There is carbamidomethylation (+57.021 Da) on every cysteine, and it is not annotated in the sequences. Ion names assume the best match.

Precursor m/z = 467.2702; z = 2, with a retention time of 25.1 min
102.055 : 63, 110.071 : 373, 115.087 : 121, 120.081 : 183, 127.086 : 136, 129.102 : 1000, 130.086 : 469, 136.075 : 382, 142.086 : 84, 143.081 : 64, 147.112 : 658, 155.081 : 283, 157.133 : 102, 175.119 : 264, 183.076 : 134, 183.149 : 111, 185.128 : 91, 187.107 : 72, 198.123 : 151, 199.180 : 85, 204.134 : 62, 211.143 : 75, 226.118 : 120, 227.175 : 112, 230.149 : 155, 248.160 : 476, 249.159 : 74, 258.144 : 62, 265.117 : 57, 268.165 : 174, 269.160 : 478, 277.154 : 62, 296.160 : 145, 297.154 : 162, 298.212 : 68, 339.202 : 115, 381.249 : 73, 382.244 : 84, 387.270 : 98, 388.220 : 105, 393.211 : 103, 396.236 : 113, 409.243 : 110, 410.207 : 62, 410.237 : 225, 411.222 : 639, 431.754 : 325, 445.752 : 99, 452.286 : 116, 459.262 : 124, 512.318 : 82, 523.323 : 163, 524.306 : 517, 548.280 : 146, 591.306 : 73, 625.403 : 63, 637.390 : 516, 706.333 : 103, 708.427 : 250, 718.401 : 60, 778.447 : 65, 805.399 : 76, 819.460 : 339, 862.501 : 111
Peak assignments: y1 +K 147.112, y2 +T 248.160, y3 +Y 411.222, y4 +I 524.306, y5 +L 637.390, y6 +A 708.427, y7 2+ +T[-18.0106] 396.236, y8 +A 862.501, y8 2+ 431.754, b2 +AA 143.081, b3 +T[-18.0106] 226.118, b4 +A 297.154, b5 +L 410.237, b6 +I 523.323, y1-H2O 129.102, y1-NH3 130.086, y2-H2O 230.149, y3-H2O 393.211, a2 115.087, a3 198.123, a4 269.160, a5 382.244, internal-AT[-18.0106]-CO 127.086, internal-AT[-18.0106] 155.081, internal-AL-CO 157.133, internal-AL 185.128, internal-LI-CO 199.180, internal-LI 227.175, internal-IY-CO 249.159, internal-YT 265.117, internal-T[-18.0106]AL 268.165, internal-IY 277.154, internal-ALI 298.212, internal-AT[-18.0106]AL 339.202, internal-T[-18.0106]ALI 381.249, imm(Y) 136.075
Peptide call: AAT[-18.0106]ALIYTK
Probability correct: 0.90
Modifications: dehydration on T3
Mass error: -7.8 ppm
Matched intensity: 72%
Precursor neutral mass: 932.526 Da
Residues the ladder does not order: none

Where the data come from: The protease here was trypsin. Run on Q Exactive HF-X.